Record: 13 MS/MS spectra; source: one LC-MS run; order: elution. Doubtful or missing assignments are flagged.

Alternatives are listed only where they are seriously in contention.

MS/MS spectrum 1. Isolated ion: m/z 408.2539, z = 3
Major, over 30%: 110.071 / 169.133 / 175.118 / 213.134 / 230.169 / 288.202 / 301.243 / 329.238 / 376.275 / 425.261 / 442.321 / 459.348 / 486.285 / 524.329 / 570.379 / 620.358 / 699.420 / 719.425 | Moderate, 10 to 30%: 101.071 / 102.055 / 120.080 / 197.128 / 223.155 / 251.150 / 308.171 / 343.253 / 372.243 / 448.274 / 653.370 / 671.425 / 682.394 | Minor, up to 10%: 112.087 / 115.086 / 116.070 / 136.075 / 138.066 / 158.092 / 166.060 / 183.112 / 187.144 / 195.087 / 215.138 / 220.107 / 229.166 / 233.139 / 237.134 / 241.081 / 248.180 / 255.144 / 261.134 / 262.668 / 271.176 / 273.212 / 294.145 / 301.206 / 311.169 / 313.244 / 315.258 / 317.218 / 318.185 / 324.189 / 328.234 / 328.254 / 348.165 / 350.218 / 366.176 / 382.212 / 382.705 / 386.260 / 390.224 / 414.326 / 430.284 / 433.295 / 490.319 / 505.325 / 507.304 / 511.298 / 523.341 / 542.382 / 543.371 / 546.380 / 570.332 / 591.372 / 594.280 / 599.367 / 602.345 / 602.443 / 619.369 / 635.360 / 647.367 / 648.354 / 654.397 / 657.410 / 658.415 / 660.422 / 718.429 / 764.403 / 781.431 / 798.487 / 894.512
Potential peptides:
#1 [TMT6plex]-VLQEVHLR (confident)
Formula: C52[13C]4H96N15[15N]O14 | Precursor error: +0.2 ppm | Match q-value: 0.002 | Observed mass: 1221.740 Da
Peak identities: 175.118 y1; 288.202 y2; 425.261 y3; 213.134 y3++; 524.329 y4; 262.668 y4++; 653.370 y5; 781.431 y6; 894.512 y7; 329.238 b1; 442.321 b2; 570.379 b3; 699.420 b4; 798.487 b5; 158.092 y1-NH3; 271.176 y2-NH3; 507.304 y4-NH3; 635.360 y5-H2O; 318.185 y5-H2O++; 764.403 y6-NH3; 382.212 y6-H2O++; 382.705 y6-NH3++; 682.394 b4-NH3; 301.243 a1; 414.326 a2; 542.382 a3; 671.425 a4; 223.155 HL-CO internal; 237.134 VH internal; 251.150 HL internal; 348.165 EVH-H2O internal; 350.218 VHL internal; 366.176 EVH internal; 101.071 imm(Q); 102.055 imm(E); 110.071 imm(H); 112.087 imm(R-NH3); 230.169 intact tag

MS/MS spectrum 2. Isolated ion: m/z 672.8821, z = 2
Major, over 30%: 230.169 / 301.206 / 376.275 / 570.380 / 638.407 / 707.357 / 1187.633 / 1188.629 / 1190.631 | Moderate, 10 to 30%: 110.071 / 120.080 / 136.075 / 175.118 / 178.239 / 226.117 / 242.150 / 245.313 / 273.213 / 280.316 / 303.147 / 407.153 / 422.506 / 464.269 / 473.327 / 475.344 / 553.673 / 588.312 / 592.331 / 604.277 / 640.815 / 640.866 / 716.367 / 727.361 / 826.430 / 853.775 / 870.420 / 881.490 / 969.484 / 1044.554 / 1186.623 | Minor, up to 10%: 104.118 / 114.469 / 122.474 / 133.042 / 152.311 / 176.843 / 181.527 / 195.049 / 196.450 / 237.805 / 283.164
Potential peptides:
#1 [TMT6plex]-AYQN[Deamidated]YVK[TMT6plex] (confident)
Formula: C57[13C]8H99N11[15N]2O17 | Precursor error: +0.4 ppm | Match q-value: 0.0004 | Observed mass: 1343.750 Da
Peak identities: 376.275 y1; 475.344 y2; 638.407 y3; 881.490 y5; 1044.554 y6; 301.206 b1; 464.269 b2; 592.331 b3; 707.357 b4; 870.420 b5; 969.484 b6; 273.213 a1; 407.153 YQN[Deamidated] internal; 136.075 imm(Y); 230.169 intact tag

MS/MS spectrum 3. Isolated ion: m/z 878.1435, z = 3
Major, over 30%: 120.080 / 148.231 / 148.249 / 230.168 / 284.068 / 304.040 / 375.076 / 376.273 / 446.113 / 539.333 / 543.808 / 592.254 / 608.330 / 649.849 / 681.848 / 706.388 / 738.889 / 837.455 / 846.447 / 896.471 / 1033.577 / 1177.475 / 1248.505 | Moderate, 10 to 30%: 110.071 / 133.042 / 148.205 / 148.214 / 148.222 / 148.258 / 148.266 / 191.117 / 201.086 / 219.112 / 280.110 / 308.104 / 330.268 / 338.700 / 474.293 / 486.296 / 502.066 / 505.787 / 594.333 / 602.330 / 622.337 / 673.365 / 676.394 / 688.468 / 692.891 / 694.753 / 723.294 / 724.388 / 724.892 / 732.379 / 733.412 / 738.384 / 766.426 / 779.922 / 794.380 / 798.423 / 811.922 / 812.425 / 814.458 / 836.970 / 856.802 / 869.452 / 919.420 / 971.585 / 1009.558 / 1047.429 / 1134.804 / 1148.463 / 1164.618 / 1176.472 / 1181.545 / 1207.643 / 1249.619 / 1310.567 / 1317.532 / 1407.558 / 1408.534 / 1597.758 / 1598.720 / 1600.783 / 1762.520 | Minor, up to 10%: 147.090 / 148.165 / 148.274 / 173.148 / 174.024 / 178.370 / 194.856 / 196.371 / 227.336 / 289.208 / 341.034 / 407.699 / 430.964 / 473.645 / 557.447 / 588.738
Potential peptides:
#1 [TMT6plex]-TK[TMT6plex]PADDEM[Oxidation]LFIYGHYK[TMT6plex] as its M+1 isotope (confident)
Formula: C113[13C]12H190N23[15N]3O33S | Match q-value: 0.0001 | Observed mass: 2631.409 Da (M+1 peak)
Peak identities: 376.273 y1; 539.333 y2; 676.394 y3; 338.700 y3++; 733.412 y4; 896.471 y5; 1009.558 y6; 688.468 b2; 971.585 b5; 486.296 b5++; 543.808 b6++; 608.330 b7++; 681.848 b8++; 738.384 b9++; 811.922 b10++; 110.071 imm(H); 120.080 imm(F); 230.168 intact tag; 738.889 b9++ M+1; 812.425 b10++ M+1

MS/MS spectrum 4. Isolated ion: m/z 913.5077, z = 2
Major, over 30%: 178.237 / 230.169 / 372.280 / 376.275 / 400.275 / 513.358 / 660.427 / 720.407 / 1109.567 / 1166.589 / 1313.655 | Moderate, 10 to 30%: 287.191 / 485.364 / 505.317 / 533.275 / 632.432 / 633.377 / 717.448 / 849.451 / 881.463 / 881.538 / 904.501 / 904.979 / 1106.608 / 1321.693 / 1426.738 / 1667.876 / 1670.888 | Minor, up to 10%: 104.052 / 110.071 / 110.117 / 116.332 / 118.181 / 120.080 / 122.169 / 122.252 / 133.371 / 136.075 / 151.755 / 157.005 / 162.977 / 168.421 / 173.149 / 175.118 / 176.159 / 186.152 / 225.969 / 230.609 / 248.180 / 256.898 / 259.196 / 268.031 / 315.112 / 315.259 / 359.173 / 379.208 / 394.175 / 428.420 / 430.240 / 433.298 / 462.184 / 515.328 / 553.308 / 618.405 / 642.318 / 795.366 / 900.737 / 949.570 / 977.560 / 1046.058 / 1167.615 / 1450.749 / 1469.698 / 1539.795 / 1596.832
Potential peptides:
#1 [TMT6plex]-GLLFGPYESQEK[TMT6plex] (confident)
Formula: C79[13C]8H134N16[15N]2O24 | Precursor error: -1.0 ppm | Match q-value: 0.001 | Observed mass: 1825.001 Da
Peak identities: 376.275 y1; 505.317 y2; 633.377 y3; 720.407 y4; 849.451 y5; 1109.567 y7; 1166.589 y8; 1313.655 y9; 1426.738 y10; 287.191 b1; 400.275 b2; 513.358 b3; 660.427 b4; 717.448 b5; 977.560 b7; 1106.608 b8; 1321.693 b10; 1450.749 b11; 259.196 a1; 372.280 a2; 485.364 a3; 632.432 a4; 949.570 a7; 904.501 precursor-H2O++; 120.080 imm(F); 136.075 imm(Y); 230.169 intact tag

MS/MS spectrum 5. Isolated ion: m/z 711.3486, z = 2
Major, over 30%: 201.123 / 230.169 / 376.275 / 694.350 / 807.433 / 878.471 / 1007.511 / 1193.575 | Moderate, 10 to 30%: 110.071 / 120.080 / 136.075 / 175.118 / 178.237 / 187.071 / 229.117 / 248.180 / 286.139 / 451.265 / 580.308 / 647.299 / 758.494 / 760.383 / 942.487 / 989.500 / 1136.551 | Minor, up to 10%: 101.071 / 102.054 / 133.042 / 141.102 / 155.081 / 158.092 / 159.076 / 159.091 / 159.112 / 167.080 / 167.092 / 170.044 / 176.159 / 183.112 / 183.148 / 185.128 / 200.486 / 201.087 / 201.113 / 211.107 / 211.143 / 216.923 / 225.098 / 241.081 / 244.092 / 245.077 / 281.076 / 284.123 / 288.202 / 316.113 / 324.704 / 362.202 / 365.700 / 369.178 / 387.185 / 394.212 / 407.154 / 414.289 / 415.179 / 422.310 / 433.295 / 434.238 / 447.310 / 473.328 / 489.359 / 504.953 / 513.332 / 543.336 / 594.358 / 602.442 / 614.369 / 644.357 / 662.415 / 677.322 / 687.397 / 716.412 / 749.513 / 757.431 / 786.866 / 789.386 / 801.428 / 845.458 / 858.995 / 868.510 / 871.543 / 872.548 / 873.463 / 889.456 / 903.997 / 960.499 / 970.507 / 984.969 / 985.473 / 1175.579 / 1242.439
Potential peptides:
#1 DLGEEALNEYLR (confident)
Formula: C61H96N16O23 | Precursor error: -0.5 ppm | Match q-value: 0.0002 | Observed mass: 1420.683 Da
Peak identities: 175.118 y1; 288.202 y2; 451.265 y3; 580.308 y4; 694.350 y5; 807.433 y6; 878.471 y7; 1007.511 y8; 1136.551 y9; 1193.575 y10; 229.117 b2; 286.139 b3; 415.179 b4; 158.092 y1-NH3; 434.238 y3-NH3; 677.322 y5-NH3; 989.500 y8-H2O; 211.107 b2-H2O; 201.123 a2; 387.185 a4; 159.076 GE-CO internal; 185.128 AL internal; 187.071 GE internal; 201.087 EA internal; 244.092 NE internal; 316.113 GEE internal; 407.154 NEY internal; 102.054 imm(E); 136.075 imm(Y)

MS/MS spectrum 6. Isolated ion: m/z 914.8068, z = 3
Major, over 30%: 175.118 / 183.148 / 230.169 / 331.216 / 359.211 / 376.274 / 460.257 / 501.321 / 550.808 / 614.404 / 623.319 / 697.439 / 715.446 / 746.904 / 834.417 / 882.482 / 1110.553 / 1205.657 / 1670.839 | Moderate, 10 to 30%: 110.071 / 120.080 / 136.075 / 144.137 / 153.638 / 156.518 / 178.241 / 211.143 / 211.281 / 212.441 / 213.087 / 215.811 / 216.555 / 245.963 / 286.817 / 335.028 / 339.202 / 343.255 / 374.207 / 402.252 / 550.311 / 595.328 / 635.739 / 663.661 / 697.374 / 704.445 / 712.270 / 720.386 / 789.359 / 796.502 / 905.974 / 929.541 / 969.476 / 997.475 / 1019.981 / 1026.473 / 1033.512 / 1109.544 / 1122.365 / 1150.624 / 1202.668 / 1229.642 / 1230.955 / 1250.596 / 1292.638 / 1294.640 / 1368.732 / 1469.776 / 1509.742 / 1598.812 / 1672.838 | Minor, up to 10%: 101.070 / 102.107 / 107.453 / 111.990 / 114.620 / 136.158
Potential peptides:
#1 [TMT6plex]-TAVITVDNGEPIQFNEEMM[Oxidation]K[TMT6plex] as its M+2 isotope (tentative)
#2 [TMT6plex]-TAVITVDNGEPIQFNEEM[Oxidation]MK[TMT6plex] as its M+2 isotope (doubtful)
Observed mass: 2741.399 Da (M+2 peak)
Peak identities under the best match: 376.274 y1; 1026.473 y6; 331.216 b1; 402.252 b2; 501.321 b3; 614.404 b4; 715.446 b5; 929.541 b7; 1229.642 b10; 1109.544 y7-CH4SO; 697.439 b5-H2O; 796.502 b6-H2O; 339.202 PIQ internal; 101.070 imm(Q); 120.080 imm(F); 230.169 intact tag; 1110.553 y7-CH4SO M+1

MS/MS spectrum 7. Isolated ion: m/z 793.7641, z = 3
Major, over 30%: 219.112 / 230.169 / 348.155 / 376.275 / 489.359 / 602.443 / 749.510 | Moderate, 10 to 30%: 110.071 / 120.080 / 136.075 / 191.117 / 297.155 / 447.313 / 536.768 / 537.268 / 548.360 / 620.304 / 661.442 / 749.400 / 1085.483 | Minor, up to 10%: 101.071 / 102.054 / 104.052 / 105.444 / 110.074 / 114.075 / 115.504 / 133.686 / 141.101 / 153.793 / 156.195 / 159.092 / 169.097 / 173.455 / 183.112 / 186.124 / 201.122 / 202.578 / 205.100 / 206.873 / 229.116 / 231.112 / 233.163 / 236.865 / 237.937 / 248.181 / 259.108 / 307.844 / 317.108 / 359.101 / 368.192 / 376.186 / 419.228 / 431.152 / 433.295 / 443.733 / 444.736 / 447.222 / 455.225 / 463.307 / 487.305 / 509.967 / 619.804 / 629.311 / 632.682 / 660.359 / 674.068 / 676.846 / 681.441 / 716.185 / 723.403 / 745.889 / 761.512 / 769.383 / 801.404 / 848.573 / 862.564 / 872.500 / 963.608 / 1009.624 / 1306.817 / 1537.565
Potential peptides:
#1 AFEVPAQASSLNSNDVFILK[TMT6plex] (fairly confident)
Formula: C105[13C]4H172N25[15N]O33 | Precursor error: +0.8 ppm | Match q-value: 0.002 | Observed mass: 2378.270 Da
Peak identities: 376.275 y1; 489.359 y2; 602.443 y3; 749.510 y4; 848.573 y5; 963.608 y6; 219.112 b2; 348.155 b3; 447.222 b4; 191.117 a2; 419.228 a4; 141.101 PA-CO internal; 169.097 PA internal; 183.112 SL-H2O internal; 201.122 SL internal; 229.116 EV internal; 297.155 PAQ internal; 317.108 SND internal; 368.192 PAQA internal; 376.186 FEV internal; 431.152 NSND internal; 455.225 PAQAS internal; 101.071 imm(Q); 102.054 imm(E); 120.080 imm(F); 230.169 intact tag

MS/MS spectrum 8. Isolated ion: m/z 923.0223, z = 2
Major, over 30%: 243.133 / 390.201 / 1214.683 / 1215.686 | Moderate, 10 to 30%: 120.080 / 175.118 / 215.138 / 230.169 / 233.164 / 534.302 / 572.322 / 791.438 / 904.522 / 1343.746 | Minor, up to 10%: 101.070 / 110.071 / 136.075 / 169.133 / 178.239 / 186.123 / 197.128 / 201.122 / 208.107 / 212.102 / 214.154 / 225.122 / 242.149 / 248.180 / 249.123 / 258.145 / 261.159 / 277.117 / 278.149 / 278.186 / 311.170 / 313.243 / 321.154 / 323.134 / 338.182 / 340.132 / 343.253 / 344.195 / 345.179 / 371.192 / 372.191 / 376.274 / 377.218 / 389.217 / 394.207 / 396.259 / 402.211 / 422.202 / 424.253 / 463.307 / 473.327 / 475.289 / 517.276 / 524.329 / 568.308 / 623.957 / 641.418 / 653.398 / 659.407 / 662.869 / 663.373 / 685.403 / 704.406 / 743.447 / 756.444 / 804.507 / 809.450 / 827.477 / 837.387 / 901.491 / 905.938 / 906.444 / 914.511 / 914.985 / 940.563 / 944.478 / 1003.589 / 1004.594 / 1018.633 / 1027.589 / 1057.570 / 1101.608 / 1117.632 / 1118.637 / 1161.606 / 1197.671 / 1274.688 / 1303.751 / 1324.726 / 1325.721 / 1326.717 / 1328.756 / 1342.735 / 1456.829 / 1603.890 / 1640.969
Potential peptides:
#1 LEFIQPNVISGIPVYR (fairly confident)
Formula: C87H137N21O23 | Precursor error: +5.6 ppm | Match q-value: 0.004 | Observed mass: 1844.030 Da
Peak identities: 175.118 y1; 338.182 y2; 534.302 y4; 704.406 y6; 791.438 y7; 904.522 y8; 1003.589 y9; 1117.632 y10; 1214.683 y11; 1342.735 y12; 243.133 b2; 390.201 b3; 321.154 y2-NH3; 517.276 y4-NH3; 1324.726 y12-H2O; 1325.721 y12-NH3; 662.869 y12-H2O++; 225.122 b2-H2O; 372.191 b3-H2O; 215.138 a2; 169.133 PV-CO internal; 197.128 PV internal; 201.122 IS internal; 212.102 PN internal; 214.154 IQ-CO internal; 233.164 FI-CO internal; 242.149 IQ internal; 249.123 EF-CO internal; 258.145 ISG internal; 261.159 FI internal; 277.117 EF internal; 311.170 PNV internal; 389.217 FIQ internal; 424.253 PNVI internal; 568.308 PNVISG internal; 101.070 imm(Q); 120.080 imm(F); 136.075 imm(Y); 1326.717 y12-NH3 M+1

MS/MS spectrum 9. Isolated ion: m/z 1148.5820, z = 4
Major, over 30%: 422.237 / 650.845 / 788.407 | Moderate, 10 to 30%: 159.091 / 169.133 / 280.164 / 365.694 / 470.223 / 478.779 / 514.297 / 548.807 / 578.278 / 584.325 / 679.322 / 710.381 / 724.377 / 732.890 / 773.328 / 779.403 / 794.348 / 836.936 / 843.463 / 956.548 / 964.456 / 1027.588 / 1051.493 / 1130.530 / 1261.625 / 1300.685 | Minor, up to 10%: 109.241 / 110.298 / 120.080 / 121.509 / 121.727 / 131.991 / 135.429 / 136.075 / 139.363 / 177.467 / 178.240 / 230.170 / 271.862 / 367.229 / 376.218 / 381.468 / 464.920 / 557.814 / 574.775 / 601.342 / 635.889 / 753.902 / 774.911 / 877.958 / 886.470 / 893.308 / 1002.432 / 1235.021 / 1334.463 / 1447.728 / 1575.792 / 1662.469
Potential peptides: unassigned
Observed mass: 4590.299 Da

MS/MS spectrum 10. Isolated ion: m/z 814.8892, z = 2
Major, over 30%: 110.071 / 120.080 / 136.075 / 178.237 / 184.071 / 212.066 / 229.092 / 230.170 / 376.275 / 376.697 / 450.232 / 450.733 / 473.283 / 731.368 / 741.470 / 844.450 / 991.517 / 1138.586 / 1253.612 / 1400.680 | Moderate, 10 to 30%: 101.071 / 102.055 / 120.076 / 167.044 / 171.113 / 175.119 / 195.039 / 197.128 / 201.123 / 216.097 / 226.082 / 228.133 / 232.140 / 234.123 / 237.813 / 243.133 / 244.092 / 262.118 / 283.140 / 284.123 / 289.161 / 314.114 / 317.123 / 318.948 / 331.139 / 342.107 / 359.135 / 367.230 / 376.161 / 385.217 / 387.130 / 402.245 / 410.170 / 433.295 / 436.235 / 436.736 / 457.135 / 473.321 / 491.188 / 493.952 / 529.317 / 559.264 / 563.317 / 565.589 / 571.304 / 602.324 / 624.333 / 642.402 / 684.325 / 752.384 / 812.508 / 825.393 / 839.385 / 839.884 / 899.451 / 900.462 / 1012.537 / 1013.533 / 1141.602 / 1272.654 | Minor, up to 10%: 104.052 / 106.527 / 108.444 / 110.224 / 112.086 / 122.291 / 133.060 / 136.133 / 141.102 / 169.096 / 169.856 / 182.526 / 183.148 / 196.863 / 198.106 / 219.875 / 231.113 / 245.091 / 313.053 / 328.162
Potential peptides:
#1 NNFDFFIEEALGGR (confident)
Formula: C74H105N19O23 | Precursor error: +0.5 ppm | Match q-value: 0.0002 | Observed mass: 1627.764 Da
Peak identities: 175.119 y1; 232.140 y2; 289.161 y3; 402.245 y4; 473.283 y5; 602.324 y6; 731.368 y7; 844.450 y8; 991.517 y9; 1138.586 y10; 1253.612 y11; 1400.680 y12; 229.092 b2; 376.161 b3; 491.188 b4; 385.217 y4-NH3; 212.066 b2-NH3; 359.135 b3-NH3; 228.133 LGG internal; 410.170 FDF internal; 102.055 imm(E); 112.086 imm(R-NH3); 120.080 imm(F)

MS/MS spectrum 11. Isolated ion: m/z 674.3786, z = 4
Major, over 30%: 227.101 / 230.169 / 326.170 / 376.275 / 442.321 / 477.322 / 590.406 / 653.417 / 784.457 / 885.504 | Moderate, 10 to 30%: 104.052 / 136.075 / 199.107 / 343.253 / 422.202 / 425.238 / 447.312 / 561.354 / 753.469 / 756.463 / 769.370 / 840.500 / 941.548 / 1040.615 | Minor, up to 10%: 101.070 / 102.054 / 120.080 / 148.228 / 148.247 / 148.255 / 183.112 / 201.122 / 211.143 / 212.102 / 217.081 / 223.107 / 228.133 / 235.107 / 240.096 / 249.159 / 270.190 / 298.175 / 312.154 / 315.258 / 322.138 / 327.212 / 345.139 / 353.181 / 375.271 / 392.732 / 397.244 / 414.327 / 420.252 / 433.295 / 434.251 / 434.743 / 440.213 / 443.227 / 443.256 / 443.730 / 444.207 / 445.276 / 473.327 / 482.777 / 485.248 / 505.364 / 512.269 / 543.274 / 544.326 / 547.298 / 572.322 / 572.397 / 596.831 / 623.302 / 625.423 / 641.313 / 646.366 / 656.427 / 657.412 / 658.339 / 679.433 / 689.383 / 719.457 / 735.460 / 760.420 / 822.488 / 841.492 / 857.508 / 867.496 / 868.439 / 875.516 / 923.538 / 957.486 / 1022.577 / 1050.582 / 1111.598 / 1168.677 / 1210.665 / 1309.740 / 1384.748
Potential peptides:
#1 [TMT6plex]-LVPNMTPEVVSEQVTSYLTK[TMT6plex] as its M+1 isotope (confident)
Formula: C115[13C]8H203N25[15N]2O37S | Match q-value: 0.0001 | Observed mass: 2693.485 Da (M+1 peak)
Peak identities: 376.275 y1; 477.322 y2; 590.406 y3; 753.469 y4; 840.500 y5; 941.548 y6; 1040.615 y7; 1168.677 y8; 1384.748 y10; 343.253 b1; 442.321 b2; 653.417 b4; 784.457 b5; 885.504 b6; 1111.598 b8; 1210.665 b9; 1309.740 b10; 572.397 y3-H2O; 735.460 y4-H2O; 822.488 y5-H2O; 923.538 y6-H2O; 867.496 b6-H2O; 315.258 a1; 414.327 a2; 625.423 a4; 756.463 a5; 857.508 a6; 183.112 VT-H2O internal; 199.107 TP internal; 201.122 VT internal; 212.102 PN internal; 217.081 SE internal; 227.101 PE internal; 228.133 QV internal; 326.170 PEV internal; 345.139 SEQ internal; 425.238 PEVV internal; 444.207 VSEQ internal; 512.269 PEVVS internal; 641.313 PEVVSE internal; 101.070 imm(Q); 102.054 imm(E); 104.052 imm(M); 136.075 imm(Y); 230.169 intact tag

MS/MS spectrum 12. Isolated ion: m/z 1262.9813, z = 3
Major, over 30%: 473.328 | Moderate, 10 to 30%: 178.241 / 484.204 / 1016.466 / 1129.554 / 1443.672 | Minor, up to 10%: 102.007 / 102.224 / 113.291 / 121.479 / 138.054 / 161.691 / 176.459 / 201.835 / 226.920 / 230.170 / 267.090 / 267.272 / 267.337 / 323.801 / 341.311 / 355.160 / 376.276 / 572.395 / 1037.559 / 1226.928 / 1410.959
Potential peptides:
#1 [TMT6plex]-GEAVDEGEIAENLPEQEILIQSVC[Carbamidomethyl]ETMVPK[TMT6plex] as its M+1 isotope (tentative)
Observed mass: 3785.922 Da (M+1 peak)
Peak identities: 376.276 y1; 473.328 y2; 572.395 y3; 1016.466 b8; 1129.554 b9; 1443.672 b12; 355.160 PEQ internal; 484.204 PEQE internal; 230.170 intact tag

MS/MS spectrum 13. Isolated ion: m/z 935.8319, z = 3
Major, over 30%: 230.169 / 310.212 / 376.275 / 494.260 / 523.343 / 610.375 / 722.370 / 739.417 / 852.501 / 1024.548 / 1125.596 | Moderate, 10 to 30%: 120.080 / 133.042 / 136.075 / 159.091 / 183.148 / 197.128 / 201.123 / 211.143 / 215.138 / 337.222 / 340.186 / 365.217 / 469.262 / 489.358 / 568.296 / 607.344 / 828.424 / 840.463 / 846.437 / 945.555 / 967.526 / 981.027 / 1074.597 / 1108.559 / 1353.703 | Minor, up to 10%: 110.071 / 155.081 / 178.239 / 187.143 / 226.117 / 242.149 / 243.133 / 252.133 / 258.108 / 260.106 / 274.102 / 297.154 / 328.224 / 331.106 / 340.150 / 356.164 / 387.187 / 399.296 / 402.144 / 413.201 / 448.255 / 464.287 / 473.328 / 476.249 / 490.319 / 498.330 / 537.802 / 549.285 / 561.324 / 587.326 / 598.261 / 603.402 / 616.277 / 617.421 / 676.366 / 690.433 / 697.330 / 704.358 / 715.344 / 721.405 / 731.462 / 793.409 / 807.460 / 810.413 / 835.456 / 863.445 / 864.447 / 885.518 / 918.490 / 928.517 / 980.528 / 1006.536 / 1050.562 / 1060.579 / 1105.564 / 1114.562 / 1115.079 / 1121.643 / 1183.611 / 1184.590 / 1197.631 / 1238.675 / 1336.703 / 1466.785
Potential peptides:
#1 LTLVC[Carbamidomethyl]STAPGPLELDLTGDLESFK[TMT6plex] (confident)
Formula: C122[13C]4H206N27[15N]O41S | Precursor error: +0.6 ppm | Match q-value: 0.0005 | Observed mass: 2804.474 Da
Peak identities: 376.275 y1; 523.343 y2; 610.375 y3; 739.417 y4; 852.501 y5; 967.526 y6; 1024.548 y7; 1125.596 y8; 1238.675 y9; 1353.703 y10; 1466.785 y11; 980.528 y16++; 864.447 y22+++; 215.138 b2; 328.224 b3; 587.326 b5; 846.437 b8; 721.405 y4-H2O; 1006.536 y7-H2O; 197.128 b2-H2O; 310.212 b3-H2O; 828.424 b8-H2O; 187.143 a2; 155.081 PG internal; 183.148 PL-CO internal; 211.143 PL internal; 226.117 APG internal; 243.133 LE internal; 252.133 PGP internal; 260.106 VC[Carbamidomethyl] internal; 274.102 TGD internal; 340.186 PLE internal; 365.217 PGPL internal; 387.187 DLTG internal; 494.260 PGPLE internal; 568.296 PLELD internal; 607.344 PGPLEL internal; 120.080 imm(F); 133.042 imm(C(cam)); 230.169 intact tag; 981.027 y16++ M+1

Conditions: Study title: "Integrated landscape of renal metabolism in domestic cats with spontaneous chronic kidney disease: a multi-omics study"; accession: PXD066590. The specimen is from Felis catus. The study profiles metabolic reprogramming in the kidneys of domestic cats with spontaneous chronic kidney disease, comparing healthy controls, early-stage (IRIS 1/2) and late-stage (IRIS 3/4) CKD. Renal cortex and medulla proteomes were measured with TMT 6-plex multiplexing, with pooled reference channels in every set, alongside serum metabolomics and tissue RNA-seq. The sample: material: kidney cortex. The digesting enzyme was trypsin. The measurements were made on Orbitrap Fusion Lumos.